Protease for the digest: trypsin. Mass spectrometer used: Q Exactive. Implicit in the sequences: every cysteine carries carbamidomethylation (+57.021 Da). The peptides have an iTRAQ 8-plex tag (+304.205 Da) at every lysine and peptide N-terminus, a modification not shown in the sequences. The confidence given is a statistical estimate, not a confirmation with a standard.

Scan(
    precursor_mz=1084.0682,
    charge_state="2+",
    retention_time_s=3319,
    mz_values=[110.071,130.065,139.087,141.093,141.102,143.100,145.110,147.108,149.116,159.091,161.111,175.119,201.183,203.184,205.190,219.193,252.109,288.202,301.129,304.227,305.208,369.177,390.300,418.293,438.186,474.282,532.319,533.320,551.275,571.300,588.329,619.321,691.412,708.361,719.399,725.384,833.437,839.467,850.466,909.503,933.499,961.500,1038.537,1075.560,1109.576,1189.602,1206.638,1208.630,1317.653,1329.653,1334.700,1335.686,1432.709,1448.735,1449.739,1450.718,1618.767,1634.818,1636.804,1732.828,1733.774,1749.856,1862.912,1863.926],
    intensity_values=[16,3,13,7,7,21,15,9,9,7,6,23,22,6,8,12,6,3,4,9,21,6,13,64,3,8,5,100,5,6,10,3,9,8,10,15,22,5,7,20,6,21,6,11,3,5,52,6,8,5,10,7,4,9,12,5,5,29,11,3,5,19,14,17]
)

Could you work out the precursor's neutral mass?
The neutral mass is 2166.122 Da, from (m/z − 1.00728) × 2.

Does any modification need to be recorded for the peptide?
Nope.

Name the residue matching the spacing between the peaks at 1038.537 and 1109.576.
They sit 71.039 apart, and that matches alanine (A) (residue mass 71.037).

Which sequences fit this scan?
INWDQPAEAIHNWIR
Confidence: confident

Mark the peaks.
110.071: immonium H | 159.091: immonium W | 175.119: y_1 | 252.109: int. HN | 288.202: y_2 | 301.129: int. NW | 369.177: int. PAEA | 390.300: a_1 | 418.293: b_1 | 438.186: int. HNW | 474.282: y_3 | 551.275: int. IHNW | 571.300: y_4-NH3 | 588.329: y_4 | 619.321: int. PAEAIH | 708.361: y_5-NH3 | 725.384: y_5 | 833.437: b_4 | 909.503: y_7 | 961.500: b_5 | 1038.537: y_8 | 1075.560: p-NH3++ | 1109.576: y_9 | 1189.602: y_10-NH3 | 1206.638: y_10 | 1317.653: y_11-NH3 | 1329.653: b_9 | 1334.700: y_11 | 1432.709: y_12-NH3 | 1449.739: y_12 | 1618.767: y_13-NH3 | 1732.828: y_14-NH3 | 1749.856: y_14 | 1862.912: b_13-NH3 | 1863.926: b_13-NH3 13C

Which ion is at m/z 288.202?
m/z 288.202 = y_2; the last 2 residues (IR), charge 1+.